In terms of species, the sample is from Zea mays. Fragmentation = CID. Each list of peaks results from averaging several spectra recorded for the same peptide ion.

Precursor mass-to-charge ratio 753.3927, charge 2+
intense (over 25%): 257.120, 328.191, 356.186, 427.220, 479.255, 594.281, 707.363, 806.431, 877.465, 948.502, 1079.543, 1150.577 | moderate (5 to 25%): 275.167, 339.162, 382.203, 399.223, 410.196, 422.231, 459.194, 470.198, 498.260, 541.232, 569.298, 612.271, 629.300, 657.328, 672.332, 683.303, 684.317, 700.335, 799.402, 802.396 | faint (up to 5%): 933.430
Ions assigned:
275.167  y2 +QK
422.231  y3 +F
479.255  y4 +G
594.281  y5 +D
707.363  y6 +L
806.431  y7 +V
877.465  y8 +A
948.502  y9 +A
1079.543  y10 +M
1150.577  y11 +A
257.120  b3 +AAN
356.186  b4 +V
427.220  b5 +A
629.300  b7 +MA
700.335  b8 +A
799.402  b9 +V
339.162  b4-NH3
410.196  b5-NH3
541.232  b6-NH3
612.271  b7-NH3
683.303  b8-NH3
328.191  a4
672.332  a8
399.223  int(AVLD)
684.317  b8-NH3 iso1
Candidates:
1) AANVAMAAVLDGFQK	firm
Modifications: none
Calculated monoisotopic mass: 1504.7708 Da
Share of listed intensity explained: 92%
Bond coverage: 11 of 14
Residues the ladder does not order: A1-N3, Q14-K15